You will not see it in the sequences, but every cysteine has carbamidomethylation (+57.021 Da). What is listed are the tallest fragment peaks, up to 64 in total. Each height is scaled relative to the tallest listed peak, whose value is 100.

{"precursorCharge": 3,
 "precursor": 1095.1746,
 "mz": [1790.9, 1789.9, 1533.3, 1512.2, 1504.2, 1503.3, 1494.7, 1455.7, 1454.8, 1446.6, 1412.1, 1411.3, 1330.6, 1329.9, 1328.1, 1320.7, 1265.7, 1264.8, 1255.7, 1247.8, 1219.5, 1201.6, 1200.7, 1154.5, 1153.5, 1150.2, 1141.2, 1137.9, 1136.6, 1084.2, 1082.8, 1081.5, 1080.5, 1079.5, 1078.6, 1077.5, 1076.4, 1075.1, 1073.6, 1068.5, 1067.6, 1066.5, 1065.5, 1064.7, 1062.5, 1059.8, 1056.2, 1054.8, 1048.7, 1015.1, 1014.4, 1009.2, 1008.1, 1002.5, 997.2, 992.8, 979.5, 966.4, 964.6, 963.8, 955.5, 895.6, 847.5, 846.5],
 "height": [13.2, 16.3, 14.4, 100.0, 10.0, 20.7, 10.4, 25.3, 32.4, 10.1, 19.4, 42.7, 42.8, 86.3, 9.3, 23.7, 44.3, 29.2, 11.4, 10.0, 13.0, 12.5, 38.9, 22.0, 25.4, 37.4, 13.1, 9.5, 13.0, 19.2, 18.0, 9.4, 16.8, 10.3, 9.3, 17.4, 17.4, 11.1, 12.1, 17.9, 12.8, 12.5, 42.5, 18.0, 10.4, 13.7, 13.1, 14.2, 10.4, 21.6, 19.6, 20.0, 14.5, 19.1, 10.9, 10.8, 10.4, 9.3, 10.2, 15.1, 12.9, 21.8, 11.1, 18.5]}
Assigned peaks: 846.5 y8, 1153.5 y11 +GSY, 1789.9 y16, 895.6 y16^2, 963.8 y17^2 +H, 1014.4 y18^2 +T, 1150.2 y21^2 +LGT, 1200.7 y22^2 +T, 1329.9 y24^2 +EE, 1411.3 y25^2 +Y, 1454.8 y26^2 +S, 1512.2 y27^2 +N(+0.98), 1494.7 b13, 1137.9 b20^2, 1219.5 b21^2 +Y, 1079.5 y10-17, 1080.5 b9-18, 847.5 y8+i, 1081.5 b9-18+i, 1154.5 y11+i, 1790.9 y16+i
Assignment: FIN(+0.98)SYEETLGTTHPTFYQGSYSQALNDAK
Conf.: weak, 60%
Other possibilities: FINSYEETLGTTHPTFYQGSYSQALNDAK via the M+1 peak (very weak, 20%); FINSYEETLGTTHPTFYQ(+0.98)GSYSQALNDAK (very weak, 10%)
Precursor neutral mass: 3282.502 Da

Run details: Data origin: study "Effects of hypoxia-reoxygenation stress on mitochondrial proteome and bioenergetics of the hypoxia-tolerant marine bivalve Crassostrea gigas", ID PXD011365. Organism: Magallana gigas. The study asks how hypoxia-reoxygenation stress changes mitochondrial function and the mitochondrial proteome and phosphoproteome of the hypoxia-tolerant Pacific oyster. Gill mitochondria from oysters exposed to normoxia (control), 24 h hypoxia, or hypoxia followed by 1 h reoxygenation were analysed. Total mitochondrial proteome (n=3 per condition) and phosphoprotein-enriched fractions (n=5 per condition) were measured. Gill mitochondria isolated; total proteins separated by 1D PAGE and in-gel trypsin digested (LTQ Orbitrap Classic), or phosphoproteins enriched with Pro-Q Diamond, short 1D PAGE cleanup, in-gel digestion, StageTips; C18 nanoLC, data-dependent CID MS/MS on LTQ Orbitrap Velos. Experimental condition: material: gill mitochondria; extract: phosphoprotein-enriched mitochondrial proteins. The peptides come from proteins digested with trypsin. The fragment scans are low resolution (about ±0.5 m/z).